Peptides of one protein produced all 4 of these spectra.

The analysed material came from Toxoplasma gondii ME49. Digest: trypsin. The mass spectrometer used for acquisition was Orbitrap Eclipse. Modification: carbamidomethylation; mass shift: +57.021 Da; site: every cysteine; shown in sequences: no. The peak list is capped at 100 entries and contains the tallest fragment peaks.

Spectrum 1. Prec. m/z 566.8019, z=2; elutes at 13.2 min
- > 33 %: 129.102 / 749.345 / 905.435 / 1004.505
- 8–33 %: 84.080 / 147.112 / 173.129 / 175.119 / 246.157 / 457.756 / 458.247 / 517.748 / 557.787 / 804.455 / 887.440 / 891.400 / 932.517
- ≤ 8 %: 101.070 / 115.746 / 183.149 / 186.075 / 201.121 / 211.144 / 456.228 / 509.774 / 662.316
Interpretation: KVGVSSAEEAR
Confidence in the match: 99%
Alternatives: none
Peak annotations: 175.119 -> y1+, 246.157 -> y2+, 662.316 -> y6+, 749.345 -> y7+, 905.435 -> y9+, 1004.505 -> y10+, 211.144 -> b2-NH3+, 84.080 -> immonium K-NH3

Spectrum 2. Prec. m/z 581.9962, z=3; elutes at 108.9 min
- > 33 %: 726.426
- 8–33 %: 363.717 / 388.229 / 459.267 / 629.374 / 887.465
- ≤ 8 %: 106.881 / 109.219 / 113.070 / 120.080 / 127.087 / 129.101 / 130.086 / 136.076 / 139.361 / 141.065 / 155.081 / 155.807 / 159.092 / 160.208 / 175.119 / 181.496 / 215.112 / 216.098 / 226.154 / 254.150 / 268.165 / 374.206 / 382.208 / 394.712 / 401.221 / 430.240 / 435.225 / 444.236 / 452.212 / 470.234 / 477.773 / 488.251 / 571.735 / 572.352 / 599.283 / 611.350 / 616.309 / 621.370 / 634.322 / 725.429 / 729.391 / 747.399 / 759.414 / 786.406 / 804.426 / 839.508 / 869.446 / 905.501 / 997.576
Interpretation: QSALSFLGTLPGIAGVGR
Confidence in the match: 99%
Alternatives: none
Peak annotations: 175.119 -> y1+, 388.229 -> y4+, 459.267 -> y5+, 572.352 -> y6+, 629.374 -> y7+, 726.426 -> y8+, 363.717 -> y8++, 839.508 -> y9+, 997.576 -> y11+, 216.098 -> b2+, 634.322 -> b6+, 747.399 -> b7+, 804.426 -> b8+, 215.112 -> y2-NH3+, 382.208 -> b4-H2O+, 616.309 -> b6-H2O+, 729.391 -> b7-H2O+, 887.465 -> b9-H2O+, 127.087 -> internal-PG-CO, 155.081 -> internal-PG, 268.165 -> internal-LPG, 120.080 -> immonium F

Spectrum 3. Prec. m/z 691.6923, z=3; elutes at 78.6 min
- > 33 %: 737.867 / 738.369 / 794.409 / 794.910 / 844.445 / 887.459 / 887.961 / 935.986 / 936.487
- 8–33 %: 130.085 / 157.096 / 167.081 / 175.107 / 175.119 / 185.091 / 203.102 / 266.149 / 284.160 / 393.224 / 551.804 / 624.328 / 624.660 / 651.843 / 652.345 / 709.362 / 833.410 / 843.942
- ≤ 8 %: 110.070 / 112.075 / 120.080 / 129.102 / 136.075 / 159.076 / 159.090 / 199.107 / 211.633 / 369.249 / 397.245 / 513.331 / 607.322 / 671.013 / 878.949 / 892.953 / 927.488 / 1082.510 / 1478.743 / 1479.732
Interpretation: TTPSVLGDAELRPEVDFAR
Confidence in the match: 99%
Alternatives: none
Peak annotations: 175.119 -> y1+, 393.224 -> y3+, 607.322 -> y5+, 833.410 -> y7+, 551.804 -> y9++, 651.843 -> y11++, 709.362 -> y12++, 737.867 -> y13++, 794.409 -> y14++, 843.942 -> y15++, 887.459 -> y16++, 935.986 -> y17++, 624.328 -> y17+++, 203.102 -> b2+, 878.949 -> y16-NH3++, 185.091 -> b2-H2O+, 175.107 -> a2+, 266.149 -> internal-PSV-H2O, 284.160 -> internal-PSV, 397.245 -> internal-PSVL, 120.080 -> immonium F, 624.660 -> y17+++ isotope, 652.345 -> y11++ isotope, 738.369 -> y13++ isotope, 794.910 -> y14++ isotope, 844.445 -> y15++ isotope, 887.961 -> y16++ isotope, 936.487 -> y17++ isotope

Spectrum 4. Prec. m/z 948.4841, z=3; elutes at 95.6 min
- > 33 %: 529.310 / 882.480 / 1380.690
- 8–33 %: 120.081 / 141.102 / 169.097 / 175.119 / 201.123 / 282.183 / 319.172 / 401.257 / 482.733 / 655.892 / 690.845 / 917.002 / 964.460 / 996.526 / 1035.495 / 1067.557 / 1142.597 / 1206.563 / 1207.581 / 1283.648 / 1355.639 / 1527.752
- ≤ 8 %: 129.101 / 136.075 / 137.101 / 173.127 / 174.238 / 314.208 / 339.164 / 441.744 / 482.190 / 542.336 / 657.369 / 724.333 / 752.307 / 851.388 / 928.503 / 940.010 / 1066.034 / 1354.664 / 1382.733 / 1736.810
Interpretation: FSACSGAAVLAPALFPSEANPQQPLGSR
Confidence in the match: 90%
Alternatives: none
Peak annotations: 175.119 -> y1+, 319.172 -> y3+, 529.310 -> y5+, 657.369 -> y6+, 882.480 -> y8+, 441.744 -> y8++, 996.526 -> y9+, 1067.557 -> y10+, 1283.648 -> y12+, 1380.690 -> y13+, 690.845 -> y13++, 1527.752 -> y14+, 752.307 -> b8+, 964.460 -> b10+, 1035.495 -> b11+, 141.102 -> internal-AP-CO, 169.097 -> internal-AP, 282.183 -> internal-LAP, 120.081 -> immonium F

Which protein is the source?
Uncharacterized protein (TGME49_243460, S8FA25).